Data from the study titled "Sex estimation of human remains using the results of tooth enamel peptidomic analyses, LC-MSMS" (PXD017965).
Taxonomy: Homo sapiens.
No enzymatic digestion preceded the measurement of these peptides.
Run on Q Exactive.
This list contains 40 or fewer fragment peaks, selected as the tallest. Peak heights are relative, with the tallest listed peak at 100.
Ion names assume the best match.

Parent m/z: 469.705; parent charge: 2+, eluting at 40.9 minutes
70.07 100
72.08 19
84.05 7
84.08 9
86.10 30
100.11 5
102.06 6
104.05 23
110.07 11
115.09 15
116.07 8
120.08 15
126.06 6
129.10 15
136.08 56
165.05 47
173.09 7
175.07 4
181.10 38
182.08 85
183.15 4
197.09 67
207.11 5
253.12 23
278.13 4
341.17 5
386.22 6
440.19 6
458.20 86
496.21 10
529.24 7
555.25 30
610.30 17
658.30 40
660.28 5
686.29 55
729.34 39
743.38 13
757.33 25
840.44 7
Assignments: 182.08 = y1; 253.12 = y2; 458.20 = b4; 555.25 = b5; 278.13 = b5++; 686.29 = b6; 757.33 = b7; 440.19 = b4-H2O; 658.30 = a6; 729.34 = a7; 70.07 = imm. P; 84.05 = imm. E-H2O; 102.06 = imm. E; 104.05 = imm. M; 136.08 = imm. Y
Potential peptides:
1. GREDPMAY, high
Formula: C39H59N11O14S
Calculated monoisotopic mass: 937.3964 Da
Share of listed intensity explained: 61%
From protein: Ameloblastin (AMBN, Q9NP70)
Residues: 268-275
Taxon: Homo sapiens
Stretches of unproven order: G1-D4